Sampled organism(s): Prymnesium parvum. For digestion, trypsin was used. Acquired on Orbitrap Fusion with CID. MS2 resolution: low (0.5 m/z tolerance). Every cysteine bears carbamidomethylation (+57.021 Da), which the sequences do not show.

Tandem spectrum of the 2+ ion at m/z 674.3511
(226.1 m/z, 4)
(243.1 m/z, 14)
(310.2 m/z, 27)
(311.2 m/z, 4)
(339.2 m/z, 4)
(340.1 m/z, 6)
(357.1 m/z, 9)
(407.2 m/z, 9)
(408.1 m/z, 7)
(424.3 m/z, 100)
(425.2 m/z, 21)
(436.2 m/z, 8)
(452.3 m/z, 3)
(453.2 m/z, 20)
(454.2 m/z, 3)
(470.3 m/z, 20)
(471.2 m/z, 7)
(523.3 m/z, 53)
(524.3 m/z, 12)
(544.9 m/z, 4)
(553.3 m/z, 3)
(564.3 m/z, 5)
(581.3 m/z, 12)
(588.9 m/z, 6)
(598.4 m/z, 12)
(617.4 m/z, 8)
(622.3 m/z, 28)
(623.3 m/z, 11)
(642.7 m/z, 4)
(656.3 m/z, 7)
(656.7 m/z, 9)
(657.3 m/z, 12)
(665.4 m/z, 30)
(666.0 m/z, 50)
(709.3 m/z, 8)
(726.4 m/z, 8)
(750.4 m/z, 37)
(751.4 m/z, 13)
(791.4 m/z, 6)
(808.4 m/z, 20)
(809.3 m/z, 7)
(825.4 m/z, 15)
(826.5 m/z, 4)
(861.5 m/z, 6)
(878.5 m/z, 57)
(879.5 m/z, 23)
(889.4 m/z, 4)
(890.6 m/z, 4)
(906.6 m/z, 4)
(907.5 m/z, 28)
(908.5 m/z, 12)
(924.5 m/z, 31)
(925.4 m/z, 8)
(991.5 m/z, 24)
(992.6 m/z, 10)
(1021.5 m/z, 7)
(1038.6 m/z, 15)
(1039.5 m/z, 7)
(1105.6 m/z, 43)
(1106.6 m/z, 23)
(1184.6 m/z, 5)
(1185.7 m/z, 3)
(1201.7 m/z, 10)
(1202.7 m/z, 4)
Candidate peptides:
1. NGANLQQVVNYK (prob. 99%)
Calculated monoisotopic mass: 1346.6943 Da
Mass error: -4.9 ppm
Share of listed intensity explained: 87%
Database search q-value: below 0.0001
From protein: 14-3-3 domain-containing protein (AB1Y20_016960, A0AB34IBP5)
Residues: 78-89
Organism: Prymnesium parvum
Precursor neutral mass: 1346.688 Da
Stretches of unproven order: none
Identified fragments:
(226.1 m/z, 4) "b3-NH3"
(243.1 m/z, 14) "b3"
(310.2 m/z, 27) "y2"
(311.2 m/z, 4) "?"
(339.2 m/z, 4) "b4-H2O"
(340.1 m/z, 6) "b4-NH3"
(357.1 m/z, 9) "b4"
(407.2 m/z, 9) "y3-NH3"
(408.1 m/z, 7) "?"
(424.3 m/z, 100) "y3"
(425.2 m/z, 21) "y3 M+1"
(436.2 m/z, 8) "?"
(452.3 m/z, 3) "b5-H2O"
(453.2 m/z, 20) "b5-NH3"
(454.2 m/z, 3) "b5-NH3 M+1"
(470.3 m/z, 20) "b5"
(471.2 m/z, 7) "b5 M+1"
(523.3 m/z, 53) "y4"
(524.3 m/z, 12) "y4 M+1"
(544.9 m/z, 4) "?"
(553.3 m/z, 3) "y9^2+"
(564.3 m/z, 5) "?"
(581.3 m/z, 12) "b6-NH3"
(588.9 m/z, 6) "y10^2+"
(598.4 m/z, 12) "b6"
(617.4 m/z, 8) "y11^2+"
(622.3 m/z, 28) "y5"
(623.3 m/z, 11) "y5 M+1"
(642.7 m/z, 4) "?"
(656.3 m/z, 7) "?"
(656.7 m/z, 9) "?"
(657.3 m/z, 12) "?"
(665.4 m/z, 30) "parent-H2O^2+"
(666.0 m/z, 50) "?"
(709.3 m/z, 8) "b7-NH3"
(726.4 m/z, 8) "b7"
(750.4 m/z, 37) "y6"
(751.4 m/z, 13) "y6 M+1"
(791.4 m/z, 6) "?"
(808.4 m/z, 20) "b8-NH3"
(809.3 m/z, 7) "b8-NH3 M+1"
(825.4 m/z, 15) "b8"
(826.5 m/z, 4) "b8 M+1"
(861.5 m/z, 6) "y7-NH3"
(878.5 m/z, 57) "y7"
(879.5 m/z, 23) "y7 M+1"
(889.4 m/z, 4) "?"
(890.6 m/z, 4) "?"
(906.6 m/z, 4) "b9-H2O"
(907.5 m/z, 28) "b9-NH3"
(908.5 m/z, 12) "b9-NH3 M+1"
(924.5 m/z, 31) "b9"
(925.4 m/z, 8) "b9 M+1"
(991.5 m/z, 24) "y8"
(992.6 m/z, 10) "y8 M+1"
(1021.5 m/z, 7) "b10-NH3"
(1038.6 m/z, 15) "b10"
(1039.5 m/z, 7) "b10 M+1"
(1105.6 m/z, 43) "y9"
(1106.6 m/z, 23) "y9 M+1"
(1184.6 m/z, 5) "b11-NH3"
(1185.7 m/z, 3) "b11-NH3 M+1"
(1201.7 m/z, 10) "b11"
(1202.7 m/z, 4) "b11 M+1"